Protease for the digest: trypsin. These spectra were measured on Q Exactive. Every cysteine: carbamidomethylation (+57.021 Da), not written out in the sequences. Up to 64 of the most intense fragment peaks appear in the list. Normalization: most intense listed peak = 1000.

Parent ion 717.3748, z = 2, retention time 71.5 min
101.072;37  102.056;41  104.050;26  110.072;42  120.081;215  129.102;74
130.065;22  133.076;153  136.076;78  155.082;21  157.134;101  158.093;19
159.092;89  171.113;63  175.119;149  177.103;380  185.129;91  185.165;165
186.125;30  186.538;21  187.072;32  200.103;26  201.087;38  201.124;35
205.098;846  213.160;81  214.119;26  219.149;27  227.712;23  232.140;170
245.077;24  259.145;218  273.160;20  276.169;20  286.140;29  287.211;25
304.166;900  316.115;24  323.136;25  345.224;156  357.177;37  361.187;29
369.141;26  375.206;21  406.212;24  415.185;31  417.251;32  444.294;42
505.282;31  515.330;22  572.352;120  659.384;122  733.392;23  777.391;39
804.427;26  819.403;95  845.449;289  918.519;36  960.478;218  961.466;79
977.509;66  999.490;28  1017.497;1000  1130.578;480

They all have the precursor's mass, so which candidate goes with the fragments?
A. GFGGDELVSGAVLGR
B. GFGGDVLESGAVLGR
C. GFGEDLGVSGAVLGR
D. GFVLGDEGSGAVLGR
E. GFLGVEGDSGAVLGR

D, namely GFVLGDEGSGAVLGR.

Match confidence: 0.99
Marked peaks:
102.06  E immonium
120.08  F immonium
158.09  y1-17
171.11  internal LG
175.12  y1
177.10  a2
185.17  internal VL-28
187.07  internal EG
205.10  b2
213.16  internal VL
232.14  y2
245.08  internal DE
276.17  a3
286.14  internal LGD
304.17  b3
345.22  y3
415.19  internal LGDE
417.25  b4
444.29  y4
515.33  y5
572.35  y6
659.38  y7
845.45  y9
960.48  y10
999.49  y11-18
1017.50  y11
1130.58  y12